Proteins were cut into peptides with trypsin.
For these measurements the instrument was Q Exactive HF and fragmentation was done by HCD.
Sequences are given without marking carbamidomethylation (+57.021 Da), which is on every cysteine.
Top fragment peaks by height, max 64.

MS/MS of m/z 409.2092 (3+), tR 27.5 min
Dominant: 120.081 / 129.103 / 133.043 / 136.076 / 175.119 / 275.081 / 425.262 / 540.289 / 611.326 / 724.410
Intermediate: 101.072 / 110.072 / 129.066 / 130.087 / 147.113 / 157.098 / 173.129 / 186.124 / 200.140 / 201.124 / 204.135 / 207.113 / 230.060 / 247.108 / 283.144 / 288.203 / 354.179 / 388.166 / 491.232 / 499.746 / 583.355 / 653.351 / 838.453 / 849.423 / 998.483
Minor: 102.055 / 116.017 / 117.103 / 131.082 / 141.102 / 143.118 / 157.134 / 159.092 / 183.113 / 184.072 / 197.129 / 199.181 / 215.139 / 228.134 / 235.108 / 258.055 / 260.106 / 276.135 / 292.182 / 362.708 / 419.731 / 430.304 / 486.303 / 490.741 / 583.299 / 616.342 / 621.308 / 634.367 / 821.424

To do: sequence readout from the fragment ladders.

Given a precursor m/z of 409.2092 and a charge of 3+, the neutral mass equals 1224.606 Da.

y ladder as read from the C-terminus, with water plus a proton (19.018) as the base:
y1 175.119: +156.101 = R
y2 288.203: +113.084 = L/I
y3 425.262: +137.059 = H
y4 540.289: +115.027 = D
y5 611.326: +71.037 = A
y6 724.410: +113.084 = L/I
y7 838.453: +114.043 = N
y8 998.483: +160.030 = C(+57.02)
Gap between the last y ion and the whole peptide (MH+): 227.13 = a gap (could be A + R, or L/I + N, or Q + V, in either order)

b ladder from the N-terminus, baseline proton = 1.007:
b(n) 129.066: +128.059 = a gap (could be Q, or A + G, in either order)
b(n) 228.134: +99.068 = V
b(n) 388.166: +160.032 = C(+57.02)

Partial sequence: <128.059>VCNLADHLR. Each L may be isoleucine.

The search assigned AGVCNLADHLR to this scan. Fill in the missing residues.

AG accounts for the 128.059 gap (calc. 128.059).
Total: 1224.603 Da calculated, 1224.606 Da from the precursor.

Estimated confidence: firm, 99%
Ion assignments: 101.072 [a_2], 110.072 [immonium H], 129.066 [b_2], 133.043 [immonium C(cam)], 175.119 [y_1], 200.140 [a_3], 228.134 [b_3], 288.203 [y_2], 362.708 [y_6²⁺], 388.166 [b_4], 419.731 [y_7²⁺], 425.262 [y_3], 490.741 [y_8-H2O²⁺], 491.232 [y_8-NH3²⁺], 499.746 [y_8²⁺], 540.289 [y_4], 611.326 [y_5], 724.410 [y_6], 821.424 [y_7-NH3], 838.453 [y_7], 998.483 [y_8]